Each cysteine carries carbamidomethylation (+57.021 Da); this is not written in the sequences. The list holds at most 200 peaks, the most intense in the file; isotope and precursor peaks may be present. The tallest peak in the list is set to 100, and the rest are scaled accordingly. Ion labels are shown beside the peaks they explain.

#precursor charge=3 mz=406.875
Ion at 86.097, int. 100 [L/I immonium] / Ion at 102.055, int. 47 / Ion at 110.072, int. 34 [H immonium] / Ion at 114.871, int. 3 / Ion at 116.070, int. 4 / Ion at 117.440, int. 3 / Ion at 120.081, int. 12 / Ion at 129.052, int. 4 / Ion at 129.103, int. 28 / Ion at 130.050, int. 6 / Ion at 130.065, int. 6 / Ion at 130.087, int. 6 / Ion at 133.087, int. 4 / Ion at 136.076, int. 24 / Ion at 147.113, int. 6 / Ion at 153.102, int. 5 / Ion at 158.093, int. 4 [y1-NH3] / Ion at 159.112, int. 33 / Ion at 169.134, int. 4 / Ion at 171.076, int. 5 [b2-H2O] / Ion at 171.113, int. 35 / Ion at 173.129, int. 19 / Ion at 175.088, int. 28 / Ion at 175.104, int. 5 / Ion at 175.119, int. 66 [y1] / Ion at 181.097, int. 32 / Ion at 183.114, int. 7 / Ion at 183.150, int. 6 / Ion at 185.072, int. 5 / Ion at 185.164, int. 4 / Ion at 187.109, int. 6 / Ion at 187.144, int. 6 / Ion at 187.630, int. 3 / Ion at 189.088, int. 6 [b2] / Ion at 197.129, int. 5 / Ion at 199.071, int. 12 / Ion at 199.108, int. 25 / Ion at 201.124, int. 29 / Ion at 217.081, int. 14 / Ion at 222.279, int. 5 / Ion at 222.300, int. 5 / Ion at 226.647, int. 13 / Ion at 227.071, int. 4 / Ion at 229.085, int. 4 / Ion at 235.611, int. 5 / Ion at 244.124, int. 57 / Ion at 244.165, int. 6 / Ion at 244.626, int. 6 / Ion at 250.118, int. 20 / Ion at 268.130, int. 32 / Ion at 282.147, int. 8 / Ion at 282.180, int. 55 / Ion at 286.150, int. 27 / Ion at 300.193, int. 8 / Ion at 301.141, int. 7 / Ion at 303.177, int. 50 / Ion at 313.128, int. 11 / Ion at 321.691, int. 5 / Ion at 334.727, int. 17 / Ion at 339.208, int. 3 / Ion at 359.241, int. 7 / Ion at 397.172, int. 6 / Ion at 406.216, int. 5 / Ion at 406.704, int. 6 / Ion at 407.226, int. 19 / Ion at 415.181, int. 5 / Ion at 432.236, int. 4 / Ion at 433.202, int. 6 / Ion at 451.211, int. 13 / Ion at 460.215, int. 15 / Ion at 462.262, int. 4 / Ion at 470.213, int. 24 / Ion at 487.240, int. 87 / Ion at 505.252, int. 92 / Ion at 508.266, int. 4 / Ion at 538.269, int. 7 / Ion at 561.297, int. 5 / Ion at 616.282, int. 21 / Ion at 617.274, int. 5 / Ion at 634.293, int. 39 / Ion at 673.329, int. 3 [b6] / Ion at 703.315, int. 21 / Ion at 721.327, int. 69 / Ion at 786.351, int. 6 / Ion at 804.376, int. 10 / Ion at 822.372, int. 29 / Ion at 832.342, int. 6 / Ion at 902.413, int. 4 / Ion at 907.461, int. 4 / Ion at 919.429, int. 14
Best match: TSALNWPHHR, probability 70%
Observed mass: 1217.603 Da

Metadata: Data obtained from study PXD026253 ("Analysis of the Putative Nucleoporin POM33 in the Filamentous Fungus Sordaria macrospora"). Sampled organism(s): Sordaria macrospora. The study asks which proteins interact with the putative nucleoporin POM33 in Sordaria macrospora, and whether it anchors the STRIPAK complex. TagRFP-T pulldowns from a POM33-TagRFP-T complemented deletion strain were compared with a free TagRFP-T control strain, with three biological replicates in two independent experiments, followed by label-free quantification. Sample conditions: material: mycelium; medium: biomalt maize medium (BMM), liquid; time: 3 days growth; extract: anti-TagRFP-T pulldown, in-gel tryptic digest. Proteins were proteolysed with trypsin. Acquired on Q Exactive HF. These are deconvoluted peaks, so an ion of higher charge, the precursor included, can appear at its 1+ m/z.